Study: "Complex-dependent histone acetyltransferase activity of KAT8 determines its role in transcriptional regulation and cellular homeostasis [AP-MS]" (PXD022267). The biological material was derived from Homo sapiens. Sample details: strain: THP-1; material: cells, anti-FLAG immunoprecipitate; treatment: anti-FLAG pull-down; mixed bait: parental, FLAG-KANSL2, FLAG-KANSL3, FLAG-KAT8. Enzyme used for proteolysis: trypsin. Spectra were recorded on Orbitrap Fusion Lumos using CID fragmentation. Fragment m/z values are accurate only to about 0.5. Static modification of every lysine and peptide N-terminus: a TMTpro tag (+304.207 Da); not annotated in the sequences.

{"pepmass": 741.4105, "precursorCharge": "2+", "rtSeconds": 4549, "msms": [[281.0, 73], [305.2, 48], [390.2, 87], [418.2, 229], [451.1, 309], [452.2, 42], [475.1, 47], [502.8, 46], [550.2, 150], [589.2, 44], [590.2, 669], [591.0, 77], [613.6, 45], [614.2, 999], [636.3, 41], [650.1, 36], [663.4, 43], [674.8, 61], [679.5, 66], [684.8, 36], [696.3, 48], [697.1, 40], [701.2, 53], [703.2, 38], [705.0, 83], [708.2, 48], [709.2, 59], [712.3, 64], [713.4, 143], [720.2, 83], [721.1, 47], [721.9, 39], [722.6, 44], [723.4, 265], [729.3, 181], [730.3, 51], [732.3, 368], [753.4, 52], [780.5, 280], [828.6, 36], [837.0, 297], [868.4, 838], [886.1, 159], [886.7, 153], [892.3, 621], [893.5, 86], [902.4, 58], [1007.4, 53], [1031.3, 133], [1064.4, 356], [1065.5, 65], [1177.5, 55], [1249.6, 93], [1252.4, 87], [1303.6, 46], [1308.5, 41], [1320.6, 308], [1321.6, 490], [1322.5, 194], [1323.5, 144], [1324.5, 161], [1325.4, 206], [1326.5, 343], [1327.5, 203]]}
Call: LGDYDYK - firm, 99%
Mods: only the fixed ones
Theoretical neutral mass: 1480.8059 Da
Mass error: +0.4 ppm
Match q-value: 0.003
From protein: Protein phosphatase 1B (PPM1B, O75688)
Location: 202-208
Precursor neutral mass: 1480.806 Da
Termini: one end was not made by the enzyme
Order taken from the database: none
Annotation: [(451.1, "y1+"), (614.2, "y2+"), (729.3, "y3+"), (892.3, "y4+"), (1007.4, "y5+"), (1064.4, "y6+"), (418.2, "b1+"), (475.1, "b2+"), (590.2, "b3+"), (753.4, "b4+"), (868.4, "b5+"), (1031.3, "b6+"), (712.3, "y3-NH3+"), (390.2, "a1+"), (732.3, "precursor-H2O++"), (452.2, "y1+ iso1"), (730.3, "y3+ iso1"), (893.5, "y4+ iso1"), (1065.5, "y6+ iso1")]